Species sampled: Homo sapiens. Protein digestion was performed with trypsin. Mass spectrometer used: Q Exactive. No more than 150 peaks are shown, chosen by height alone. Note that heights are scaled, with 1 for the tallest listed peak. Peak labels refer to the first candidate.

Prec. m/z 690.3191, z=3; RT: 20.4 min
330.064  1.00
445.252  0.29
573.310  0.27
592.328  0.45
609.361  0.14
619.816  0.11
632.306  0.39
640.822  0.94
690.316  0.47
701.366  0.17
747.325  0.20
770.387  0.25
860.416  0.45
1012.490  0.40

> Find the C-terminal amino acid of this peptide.
That is arginine (R).

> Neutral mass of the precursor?
2067.935 Da [(m/z − 1.00728) × 3].

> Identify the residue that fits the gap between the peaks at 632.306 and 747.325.
A difference of 115.019 is observed; it matches aspartate (D), residue mass 115.027.

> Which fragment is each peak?
445.252 [y4], 573.310 [y5 +Q], 701.366 [y6 +Q], 632.306 [b5], 747.325 [b6 +D], 860.416 [b7 +I], 770.387 [y7-H3PO4], 1012.490 [y9-H3PO4], 690.316 [precursor³⁺]

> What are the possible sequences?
{"YKENPDIVNQS(+79.97)QQAQAR": 0.99}

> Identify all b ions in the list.
b5, b6 and b7.

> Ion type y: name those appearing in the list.
y4, y5 and y6.

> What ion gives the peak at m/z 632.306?
m/z 632.306 is assigned as b5, that is, the first 5 residues (YKENP), charge 1+.